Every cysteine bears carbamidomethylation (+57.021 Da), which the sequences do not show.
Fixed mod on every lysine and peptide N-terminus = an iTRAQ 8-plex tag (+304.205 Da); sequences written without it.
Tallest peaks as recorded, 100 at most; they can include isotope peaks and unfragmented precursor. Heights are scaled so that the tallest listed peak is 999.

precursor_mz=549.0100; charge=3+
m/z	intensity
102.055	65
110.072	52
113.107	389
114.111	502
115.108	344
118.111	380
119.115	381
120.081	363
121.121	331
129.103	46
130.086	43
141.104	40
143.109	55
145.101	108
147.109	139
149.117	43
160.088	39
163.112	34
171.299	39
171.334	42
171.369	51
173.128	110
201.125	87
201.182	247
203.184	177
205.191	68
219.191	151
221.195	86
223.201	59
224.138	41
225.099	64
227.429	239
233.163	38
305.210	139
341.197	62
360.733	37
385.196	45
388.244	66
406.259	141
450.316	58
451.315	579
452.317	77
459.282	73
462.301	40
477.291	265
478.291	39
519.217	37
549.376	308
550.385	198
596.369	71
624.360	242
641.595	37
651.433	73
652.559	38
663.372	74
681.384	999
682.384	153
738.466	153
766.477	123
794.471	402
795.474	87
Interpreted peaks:
m/z 451.315: y1
m/z 651.433: y3
m/z 738.466: y4
m/z 406.259: b1
m/z 477.291: b2
m/z 624.360: b3
m/z 681.384: b4
m/z 794.471: b5
m/z 360.733: y4-H2O++
m/z 459.282: b2-H2O
m/z 663.372: b4-H2O
m/z 596.369: a3
m/z 766.477: a5
m/z 305.210: intact tag
m/z 113.107: reporter
m/z 114.111: reporter
m/z 115.108: reporter
m/z 118.111: reporter
m/z 119.115: reporter
m/z 121.121: reporter
m/z 452.317: y1 M+1
m/z 478.291: b2 M+1
m/z 682.384: b4 M+1
m/z 795.474: b5 M+1
Suggested sequence: TAFGIISTVK, secure
Theoretical neutral mass: 1644.0072 Da
Mass error: +0.6 ppm
Cleavages seen: 8 of 9
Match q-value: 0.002

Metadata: Biological source: Capra hircus. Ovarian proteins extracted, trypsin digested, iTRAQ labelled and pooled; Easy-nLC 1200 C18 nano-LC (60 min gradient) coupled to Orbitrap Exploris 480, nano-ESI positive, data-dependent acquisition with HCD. Sample details: strain: Anhui white goat; material: ovary; itraq mix: prepubertal and pubertal ovaries. Digestion enzyme: trypsin.